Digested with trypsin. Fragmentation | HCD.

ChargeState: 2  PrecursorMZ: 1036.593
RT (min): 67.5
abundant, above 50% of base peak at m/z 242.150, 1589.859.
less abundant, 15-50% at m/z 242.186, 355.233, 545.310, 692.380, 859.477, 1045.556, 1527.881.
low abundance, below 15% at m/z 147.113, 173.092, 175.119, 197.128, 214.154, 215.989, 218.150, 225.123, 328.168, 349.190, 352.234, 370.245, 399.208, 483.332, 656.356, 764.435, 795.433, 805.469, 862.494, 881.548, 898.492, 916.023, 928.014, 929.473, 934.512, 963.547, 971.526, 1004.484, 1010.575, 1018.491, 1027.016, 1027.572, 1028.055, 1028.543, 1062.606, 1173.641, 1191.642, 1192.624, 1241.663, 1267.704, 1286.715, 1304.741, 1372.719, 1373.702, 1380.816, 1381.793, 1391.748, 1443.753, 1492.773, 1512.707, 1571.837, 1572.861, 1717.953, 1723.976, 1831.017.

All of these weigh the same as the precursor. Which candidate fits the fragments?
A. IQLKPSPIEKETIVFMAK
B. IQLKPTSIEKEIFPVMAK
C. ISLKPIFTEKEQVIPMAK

Answer: B
b and y ions matched in the spectrum: 16 for A, 30 for B and 8 for C.

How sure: very high
Assignments: {"147.113": "y(1)", "197.128": "internal PV", "214.154": "a(2)", "218.150": "y(2)", "225.123": "b(2)-NH3", "242.150": "b(2)", "242.186": "internal LK", "328.168": "internal PVM", "349.190": "y(3)", "355.233": "b(3)", "370.245": "internal QLK", "399.208": "internal PVMA", "483.332": "b(4)", "545.310": "y(5)", "656.356": "internal PTSIEK", "692.380": "y(6)", "764.435": "b(13)++", "795.433": "y(14)++", "805.469": "y(7)", "859.477": "y(15)++", "862.494": "b(15)++", "881.548": "b(8)", "916.023": "y(16)++", "928.014": "b(16)++", "934.512": "y(8)", "963.547": "b(17)++", "971.526": "y(17)-NH3++", "1010.575": "b(9)", "1027.572": "p-H2O++", "1045.556": "y(9)-NH3", "1062.606": "y(9)", "1173.641": "y(10)-H2O", "1191.642": "y(10)", "1267.704": "b(11)", "1286.715": "y(11)-H2O", "1304.741": "y(11)", "1380.816": "b(12)", "1391.748": "y(12)", "1527.881": "b(13)", "1571.837": "y(14)-H2O", "1572.861": "y(14)-NH3", "1589.859": "y(14)", "1717.953": "y(15)", "1723.976": "b(15)", "1831.017": "y(16)"}